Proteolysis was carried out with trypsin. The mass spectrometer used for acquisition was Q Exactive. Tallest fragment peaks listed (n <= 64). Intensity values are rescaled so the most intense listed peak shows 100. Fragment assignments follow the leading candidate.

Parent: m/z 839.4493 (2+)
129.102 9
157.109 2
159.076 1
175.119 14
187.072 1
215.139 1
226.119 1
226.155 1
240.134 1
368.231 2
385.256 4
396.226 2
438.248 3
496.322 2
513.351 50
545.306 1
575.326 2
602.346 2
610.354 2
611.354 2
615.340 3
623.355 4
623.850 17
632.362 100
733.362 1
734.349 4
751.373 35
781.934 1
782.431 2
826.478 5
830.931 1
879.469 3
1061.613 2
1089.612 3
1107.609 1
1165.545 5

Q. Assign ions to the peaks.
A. 175.119 y(1) +R, 385.256 y(3) +PL, 513.351 y(4) +K, 826.478 y(7) +PTD, 632.362 y(11)++, 781.934 y(14)++ +AID, 187.072 b(2) +DA, 1165.545 b(11), 157.109 y(1)-H2O, 368.231 y(3)-NH3, 496.322 y(4)-NH3, 611.354 y(5)-NH3, 575.326 y(10)-NH3++, 623.355 y(11)-H2O++, 623.850 y(11)-NH3++, 159.076 a(2), 830.931 p-NH3++, 226.155 int. KP, 438.248 int. PPSR, 782.431 y(14)++ 13C

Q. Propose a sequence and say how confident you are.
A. {"DAIDPPSRPTDKPLR": "99%"}

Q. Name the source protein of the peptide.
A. Elongation factor 1-alpha (AA0117_g7114, A0A177DU31, Alternaria alternata), residues 230 to 244 (not unique: other genes encoding it, 11).

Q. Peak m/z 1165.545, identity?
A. The ion b(11) gives the peak at m/z 1165.545; it corresponds to the first 11 residues (DAIDPPSRPTD), charge 1+.

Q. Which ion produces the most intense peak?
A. The ion y(11)++ gives the peak at m/z 632.362; it corresponds to the last 11 residues (PPSRPTDKPLR), charge 2+.

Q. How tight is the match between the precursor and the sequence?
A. Calculated m/z 839.4496 implies an error of -0.3 ppm.